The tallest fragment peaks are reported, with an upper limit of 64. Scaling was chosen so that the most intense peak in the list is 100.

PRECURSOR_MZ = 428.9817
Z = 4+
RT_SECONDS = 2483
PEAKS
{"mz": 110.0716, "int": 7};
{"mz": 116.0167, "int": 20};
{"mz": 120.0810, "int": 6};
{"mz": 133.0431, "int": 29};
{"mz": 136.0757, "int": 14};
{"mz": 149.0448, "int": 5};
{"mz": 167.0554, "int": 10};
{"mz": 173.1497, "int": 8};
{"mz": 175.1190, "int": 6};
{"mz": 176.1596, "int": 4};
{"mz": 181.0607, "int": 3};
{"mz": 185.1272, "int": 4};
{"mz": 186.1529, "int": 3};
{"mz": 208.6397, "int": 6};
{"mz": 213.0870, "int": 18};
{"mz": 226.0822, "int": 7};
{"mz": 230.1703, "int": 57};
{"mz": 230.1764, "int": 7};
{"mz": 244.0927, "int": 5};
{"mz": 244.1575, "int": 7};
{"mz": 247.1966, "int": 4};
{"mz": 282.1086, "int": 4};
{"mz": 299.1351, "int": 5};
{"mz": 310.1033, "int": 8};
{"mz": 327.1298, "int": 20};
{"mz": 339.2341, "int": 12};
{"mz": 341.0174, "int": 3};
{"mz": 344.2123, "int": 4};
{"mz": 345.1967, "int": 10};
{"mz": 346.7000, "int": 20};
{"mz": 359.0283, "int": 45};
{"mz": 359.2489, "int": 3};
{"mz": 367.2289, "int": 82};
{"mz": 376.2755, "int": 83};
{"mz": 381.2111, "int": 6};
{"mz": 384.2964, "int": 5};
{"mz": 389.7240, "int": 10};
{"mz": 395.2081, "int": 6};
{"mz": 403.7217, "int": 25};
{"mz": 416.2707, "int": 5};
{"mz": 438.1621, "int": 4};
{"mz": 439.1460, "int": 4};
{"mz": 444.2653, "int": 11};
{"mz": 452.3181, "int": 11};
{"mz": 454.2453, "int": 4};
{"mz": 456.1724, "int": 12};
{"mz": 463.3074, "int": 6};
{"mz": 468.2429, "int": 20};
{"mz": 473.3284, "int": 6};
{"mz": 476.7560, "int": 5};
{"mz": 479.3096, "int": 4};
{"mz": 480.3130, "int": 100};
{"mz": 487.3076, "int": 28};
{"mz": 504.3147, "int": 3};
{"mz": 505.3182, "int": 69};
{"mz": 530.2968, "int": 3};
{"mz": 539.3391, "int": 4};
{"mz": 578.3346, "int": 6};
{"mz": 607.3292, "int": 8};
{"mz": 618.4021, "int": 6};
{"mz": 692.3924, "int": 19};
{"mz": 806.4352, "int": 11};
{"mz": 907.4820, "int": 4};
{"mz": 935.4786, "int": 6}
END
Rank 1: (tmt)-HLPDNEC(cam)IEK(tmt) - almost certain
Modifications: a TMT 6/10/11-plex tag on the N-terminus, carbamidomethylation on C7 and a TMT 6/10/11-plex tag on K10
Elemental formula: C68[13C]8H123N17[15N]2O23S
Monoisotopic mass: 1711.8969 Da
Mass error: +0.5 ppm
Bond coverage: 8 of 9
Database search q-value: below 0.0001
Precursor neutral mass: 1711.898 Da
Labelled peaks:
y_1 +K(tmt)	376.2755
y_2 +E	505.3182
y_3 +I	618.4021
y_4^2 +C(cam)	389.7240
y_5 +E	907.4820
y_5^2	454.2453
b_1 +(tmt)-H	367.2289
b_2 +L	480.3130
b_4 +PD	692.3924
b_4^2	346.7000
b_5 +N	806.4352
b_5^2	403.7217
b_6 +E	935.4786
b_6^2	468.2429
y_1-NH3	359.2489
y_2-H2O	487.3076
y_2-H2O^2	244.1575
y_4-NH3^2	381.2111
b_5-NH3^2	395.2081
a_1	339.2341
a_2	452.3181
internal PD	213.0870
internal NE-H2O	226.0822
internal NE	244.0927
internal PDN	327.1298
internal PDNE	456.1724
Imm-H	110.0716
Imm-C(cam)	133.0431
whole tag	230.1703

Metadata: Sample species: Homo sapiens. The proteins were cleaved with trypsin. Note that the data were acquired on Q Exactive HF with HCD fragmentation.